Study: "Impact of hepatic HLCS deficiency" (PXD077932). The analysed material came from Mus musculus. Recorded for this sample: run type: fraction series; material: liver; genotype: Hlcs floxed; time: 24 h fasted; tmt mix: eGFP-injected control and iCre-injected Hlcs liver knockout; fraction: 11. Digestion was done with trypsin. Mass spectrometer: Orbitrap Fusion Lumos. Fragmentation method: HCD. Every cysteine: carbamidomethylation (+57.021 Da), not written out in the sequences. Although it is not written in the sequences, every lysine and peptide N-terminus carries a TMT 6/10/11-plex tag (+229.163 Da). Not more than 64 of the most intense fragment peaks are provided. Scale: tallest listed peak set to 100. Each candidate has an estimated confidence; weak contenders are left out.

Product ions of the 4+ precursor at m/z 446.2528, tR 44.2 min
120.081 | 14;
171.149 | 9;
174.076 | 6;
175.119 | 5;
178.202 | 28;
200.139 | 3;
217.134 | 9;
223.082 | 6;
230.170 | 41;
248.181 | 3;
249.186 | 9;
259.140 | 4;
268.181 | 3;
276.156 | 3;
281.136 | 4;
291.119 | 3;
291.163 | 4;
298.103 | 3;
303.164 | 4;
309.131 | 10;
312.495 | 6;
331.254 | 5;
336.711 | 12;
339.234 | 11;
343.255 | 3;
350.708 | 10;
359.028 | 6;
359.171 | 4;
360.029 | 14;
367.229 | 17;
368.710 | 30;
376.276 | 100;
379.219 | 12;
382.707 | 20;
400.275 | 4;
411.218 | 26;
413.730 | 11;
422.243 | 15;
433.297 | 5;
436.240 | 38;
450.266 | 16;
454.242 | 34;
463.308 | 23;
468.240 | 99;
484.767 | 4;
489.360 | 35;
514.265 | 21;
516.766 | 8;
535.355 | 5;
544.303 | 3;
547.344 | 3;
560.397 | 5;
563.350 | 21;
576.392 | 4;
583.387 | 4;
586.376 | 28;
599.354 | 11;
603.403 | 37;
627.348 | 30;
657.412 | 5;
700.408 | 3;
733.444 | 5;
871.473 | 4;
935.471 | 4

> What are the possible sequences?
HM(+15.99)IHGNPFNLK - confident

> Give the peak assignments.
376.276 = y1, 489.360 = y2, 603.403 = y3, 367.229 = b1, 514.265 = b2, 627.348 = b3, 382.707 = b4++, 411.218 = b5++, 935.471 = b6, 468.240 = b6++, 312.495 = b6+++, 516.766 = b7++, 586.376 = y3-NH3, 733.444 = y4-NH3, 450.266 = b2-CH4SO, 563.350 = b3-CH4SO, 700.408 = b4-CH4SO, 871.473 = b6-CH4SO, 339.234 = a1, 599.354 = a3, 309.131 = internal-HGN, 359.171 = internal-NPF, 120.081 = F immonium, 230.170 = intact tag

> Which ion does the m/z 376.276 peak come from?
Peak m/z 376.276 -> y1: the last residue (K), charge 1+.

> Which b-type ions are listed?
b1, b2, b3, b4, b5, b6 and b7.

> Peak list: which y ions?
y1, y2 and y3.